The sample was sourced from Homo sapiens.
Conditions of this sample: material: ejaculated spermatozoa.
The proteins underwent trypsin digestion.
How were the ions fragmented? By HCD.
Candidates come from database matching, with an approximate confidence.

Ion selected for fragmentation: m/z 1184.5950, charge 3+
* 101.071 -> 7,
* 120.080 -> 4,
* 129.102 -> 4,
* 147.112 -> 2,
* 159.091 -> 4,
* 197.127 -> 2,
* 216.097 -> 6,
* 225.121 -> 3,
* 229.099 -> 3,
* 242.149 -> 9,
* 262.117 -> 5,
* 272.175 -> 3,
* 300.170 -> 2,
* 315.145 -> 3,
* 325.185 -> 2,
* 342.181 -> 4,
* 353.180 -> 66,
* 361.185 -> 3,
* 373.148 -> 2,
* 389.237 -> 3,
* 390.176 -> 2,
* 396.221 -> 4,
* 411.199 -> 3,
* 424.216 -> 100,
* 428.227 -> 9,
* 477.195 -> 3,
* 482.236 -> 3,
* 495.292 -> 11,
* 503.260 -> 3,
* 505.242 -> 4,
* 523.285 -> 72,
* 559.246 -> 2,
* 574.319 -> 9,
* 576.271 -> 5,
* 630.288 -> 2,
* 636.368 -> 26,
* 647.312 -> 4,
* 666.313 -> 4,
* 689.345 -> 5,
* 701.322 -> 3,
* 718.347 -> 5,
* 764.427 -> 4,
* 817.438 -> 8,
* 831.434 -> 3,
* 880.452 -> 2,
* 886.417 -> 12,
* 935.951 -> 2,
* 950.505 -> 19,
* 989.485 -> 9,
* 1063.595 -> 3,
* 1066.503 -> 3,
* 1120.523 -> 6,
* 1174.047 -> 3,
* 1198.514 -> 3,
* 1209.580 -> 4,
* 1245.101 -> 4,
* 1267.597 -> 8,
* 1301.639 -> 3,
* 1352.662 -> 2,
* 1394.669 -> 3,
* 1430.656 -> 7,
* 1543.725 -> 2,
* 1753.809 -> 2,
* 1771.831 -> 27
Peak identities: {"147.112": "y(1) +K", "389.237": "y(3) +LE", "574.319": "y(5) +GQ", "689.345": "y(6) +D", "817.438": "y(7) +K", "989.485": "y(9) +GD", "1120.523": "y(10) +M", "1267.597": "y(11) +F", "1430.656": "y(12) +Y", "1543.725": "y(13) +L", "1771.831": "y(15) +PM", "886.417": "y(15)++", "935.951": "y(16)++ +V", "1066.503": "y(18)++ +FN", "1174.047": "y(20)++ +SQ", "1209.580": "y(21)++ +A", "1245.101": "y(22)++ +A", "1301.639": "y(23)++ +I", "1394.669": "y(24)++ +W", "225.121": "b(2) +[Gln->pyro-Glu]-QL", "353.180": "b(3) +Q", "424.216": "b(4) +A", "523.285": "b(5) +V", "636.368": "b(6) +L", "764.427": "b(7) +Q", "950.505": "b(8) +W", "1063.595": "b(9) +I", "129.102": "y(1)-H2O", "1753.809": "y(15)-H2O", "197.127": "a(2)", "325.185": "a(3)", "396.221": "a(4)", "495.292": "a(5)", "216.097": "SQ internal", "229.099": "PM internal", "242.149": "LQ internal", "262.117": "FN internal", "272.175": "WI-CO internal", "300.170": "WI internal", "315.145": "QW internal", "342.181": "PML internal", "361.185": "FNV internal", "390.176": "QFN internal", "428.227": "LQW internal", "505.242": "PMLY internal", "101.071": "imm Q", "120.080": "imm F", "159.091": "imm W"}
Matches:
1) [Gln->pyro-Glu]-QLQAVLQWIAASQFNVPMLYFMGDKDGQLEK [very strong, 99%]
Modifications: cyclisation to pyroglutamate on the N-terminus | Molecular formula: C163H247N39O46S2 | Calculated monoisotopic mass: 3550.7629 Da | Explained intensity: 91% | Protein: A-kinase anchor protein 4 (AKAP4, Q5JQC9) | Observed mass: 3550.763 Da